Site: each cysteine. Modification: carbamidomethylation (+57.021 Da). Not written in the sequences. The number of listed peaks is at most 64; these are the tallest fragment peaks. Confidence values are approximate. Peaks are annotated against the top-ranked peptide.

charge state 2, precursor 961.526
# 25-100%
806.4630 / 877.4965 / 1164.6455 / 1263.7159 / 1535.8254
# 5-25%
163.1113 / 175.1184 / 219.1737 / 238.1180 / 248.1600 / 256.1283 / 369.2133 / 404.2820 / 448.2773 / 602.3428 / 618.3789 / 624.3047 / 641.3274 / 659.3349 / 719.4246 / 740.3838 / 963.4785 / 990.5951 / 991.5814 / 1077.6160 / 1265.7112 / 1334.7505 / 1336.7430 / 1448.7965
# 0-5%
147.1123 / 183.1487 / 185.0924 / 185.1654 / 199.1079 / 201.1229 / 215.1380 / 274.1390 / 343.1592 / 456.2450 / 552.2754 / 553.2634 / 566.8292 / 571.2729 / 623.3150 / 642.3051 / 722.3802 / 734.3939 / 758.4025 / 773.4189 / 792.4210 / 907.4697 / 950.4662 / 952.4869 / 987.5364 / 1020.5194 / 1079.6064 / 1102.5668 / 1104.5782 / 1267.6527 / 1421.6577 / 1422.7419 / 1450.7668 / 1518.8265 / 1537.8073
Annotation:
y1 +K	147.11
y2 +T	248.16
y4 +SL	448.28
y6 +GL	618.38
y7 +T	719.42
y8 +S	806.46
y9 +A	877.50
y11 +SL	1077.62
y12 +S	1164.65
y13 +V	1263.72
y14 +A	1334.75
y15 +N	1448.80
y16 +S	1535.83
b3 +ATT	274.14
b7	659.33
b8 +V	758.40
b3-H2O	256.13
b4-H2O	369.21
b5-H2O	456.25
b6-NH3	571.27
b7-H2O	641.33
b7-NH3	642.31
b8-H2O	740.38
int. LS	201.12
int. TL	215.14
Possible identities:
* ATTLSNAVSSLASTGLSLTK [secure]
Calculated monoisotopic mass: 1921.0368 Da
Bond coverage: 14 of 19
Taxon: Homo sapiens
Measured neutral mass: 1921.037 Da

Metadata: The sample was sourced from Homo sapiens. The sample: material: kidney glomeruli (laser-microdissected, FFPE biopsy); clinical group: primary focal segmental glomerulosclerosis. Proteolysis: trypsin. What were the spectra measured on? Q Exactive.